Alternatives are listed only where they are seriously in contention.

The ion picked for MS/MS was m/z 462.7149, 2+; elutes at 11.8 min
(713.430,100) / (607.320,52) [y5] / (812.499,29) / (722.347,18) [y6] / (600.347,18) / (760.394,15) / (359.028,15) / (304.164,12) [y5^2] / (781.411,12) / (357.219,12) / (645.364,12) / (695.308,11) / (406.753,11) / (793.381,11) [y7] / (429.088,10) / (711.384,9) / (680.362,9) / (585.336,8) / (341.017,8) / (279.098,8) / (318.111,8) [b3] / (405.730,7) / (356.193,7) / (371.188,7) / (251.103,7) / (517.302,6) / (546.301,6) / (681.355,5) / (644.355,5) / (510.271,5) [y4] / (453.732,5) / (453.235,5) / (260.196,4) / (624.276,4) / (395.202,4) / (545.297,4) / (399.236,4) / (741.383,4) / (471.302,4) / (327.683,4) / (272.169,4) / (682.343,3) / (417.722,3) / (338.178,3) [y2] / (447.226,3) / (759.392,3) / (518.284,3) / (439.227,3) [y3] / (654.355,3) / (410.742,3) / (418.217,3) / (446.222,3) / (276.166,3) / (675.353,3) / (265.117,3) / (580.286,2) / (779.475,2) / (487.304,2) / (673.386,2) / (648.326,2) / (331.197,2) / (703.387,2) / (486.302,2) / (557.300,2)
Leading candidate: MADPATYR
Confidence in the match: confident
PTMs: none | Chemical formula: C39H61N11O13S | Mass error: -2.0 ppm | Backbone bonds with an ion: 6 of 7 | Source protein: Pyruvate dehydrogenase E1 component subunit alpha (pdhA, A0AAE6FZ56) | Protein positions: 263-270 | Observed mass: 923.415 Da | Specificity: one end was not made by the enzyme | Residues the ladder does not order: Y7-R8

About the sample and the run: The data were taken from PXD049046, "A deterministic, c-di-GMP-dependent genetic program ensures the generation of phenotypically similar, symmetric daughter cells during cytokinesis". The sample was taken from Myxococcus xanthus. Sample conditions: material: cells; treatment: biotin 100 µM and cephalexin 35 µg/ml; time: 4 h; medium: 1% CTT liquid medium; extract: streptavidin enrichment of biotinylated proteins, on-bead tryptic digest. Protease used: trypsin. Setup: Orbitrap Exploris 480, HCD.